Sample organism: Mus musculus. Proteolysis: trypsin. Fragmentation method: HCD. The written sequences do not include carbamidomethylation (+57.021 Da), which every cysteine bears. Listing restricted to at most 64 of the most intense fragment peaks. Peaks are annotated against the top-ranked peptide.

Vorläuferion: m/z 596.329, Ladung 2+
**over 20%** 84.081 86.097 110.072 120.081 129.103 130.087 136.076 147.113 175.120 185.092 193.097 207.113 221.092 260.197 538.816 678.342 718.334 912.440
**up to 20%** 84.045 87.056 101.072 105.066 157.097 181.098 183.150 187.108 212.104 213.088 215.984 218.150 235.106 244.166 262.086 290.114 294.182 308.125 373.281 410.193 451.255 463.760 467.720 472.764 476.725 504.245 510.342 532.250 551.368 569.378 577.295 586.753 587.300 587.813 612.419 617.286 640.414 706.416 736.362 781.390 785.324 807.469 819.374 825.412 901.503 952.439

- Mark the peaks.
  147.113 is y1+ +K, 260.197 is y2+ +I, 373.281 is y3+ +I, 510.342 is y4+ +H, 538.816 is y9++, 213.088 is b2+ +DP, 819.374 is b7+, 410.193 is b7++, 129.103 is y1-H2O+, 130.087 is y1-NH3+, 185.092 is a2+, 587.813 is parent-NH3++, 84.045 is imm. Q-NH3, 84.081 is imm. K-NH3, 86.097 is imm. L/I, 87.056 is imm. N, 101.072 is imm. Q, 110.072 is imm. H

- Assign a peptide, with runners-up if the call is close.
  DPNNQLHIIK, firm

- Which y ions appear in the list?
  y1, y2, y3, y4 and y9.

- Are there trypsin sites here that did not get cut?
  No.

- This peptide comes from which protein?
  Trafficking protein particle complex 8 (Trappc8, A0A286YCX6), residues 57 to 66.